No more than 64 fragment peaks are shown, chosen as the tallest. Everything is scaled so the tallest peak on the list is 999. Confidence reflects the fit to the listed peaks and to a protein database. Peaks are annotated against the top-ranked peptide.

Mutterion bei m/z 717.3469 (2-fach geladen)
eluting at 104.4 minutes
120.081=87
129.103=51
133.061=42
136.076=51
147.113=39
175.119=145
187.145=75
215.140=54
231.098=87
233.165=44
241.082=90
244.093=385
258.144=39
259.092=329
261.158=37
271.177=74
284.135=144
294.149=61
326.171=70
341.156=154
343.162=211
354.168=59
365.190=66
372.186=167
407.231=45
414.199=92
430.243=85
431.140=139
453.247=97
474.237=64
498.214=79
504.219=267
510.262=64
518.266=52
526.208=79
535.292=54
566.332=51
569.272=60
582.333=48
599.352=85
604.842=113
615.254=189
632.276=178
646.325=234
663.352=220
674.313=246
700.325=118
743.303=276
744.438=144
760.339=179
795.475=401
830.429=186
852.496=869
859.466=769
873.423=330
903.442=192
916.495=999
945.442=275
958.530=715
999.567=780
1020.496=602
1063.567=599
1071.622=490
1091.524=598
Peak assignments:
120.081,imm F
136.076,imm Y
244.093,b2
284.135,y2
341.156,y3
343.162,b3
414.199,b4
504.219,y4
615.254,y5-NH3
632.276,y5
743.303,y6-NH3
760.339,y6
873.423,y7
1020.496,y8
1091.524,y9
Suggested sequence: DQVAFLQQYGH(+57.02)A (likely, 75%)

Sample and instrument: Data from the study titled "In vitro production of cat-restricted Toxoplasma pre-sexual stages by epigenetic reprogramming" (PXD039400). Species listed for the study: Homo sapiens and Toxoplasma gondii RH. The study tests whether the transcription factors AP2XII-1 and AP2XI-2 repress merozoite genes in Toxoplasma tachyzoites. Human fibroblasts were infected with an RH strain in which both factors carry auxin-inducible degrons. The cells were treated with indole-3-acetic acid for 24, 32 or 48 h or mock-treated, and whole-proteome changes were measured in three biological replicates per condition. Recorded for this sample: strain: RH AP2XII-1 mAID / AP2XI-2 mAID; material: infected human foreskin fibroblast cells; genotype: AP2XII-1 and AP2XI-2 conditional double knockdown (auxin-inducible degron); treatment: indole-3-acetic acid (AP2 depletion); time: 48 h; medium: DMEM with 10% fetal bovine serum. Proteolysis: trypsin. Data acquired on Q Exactive HF.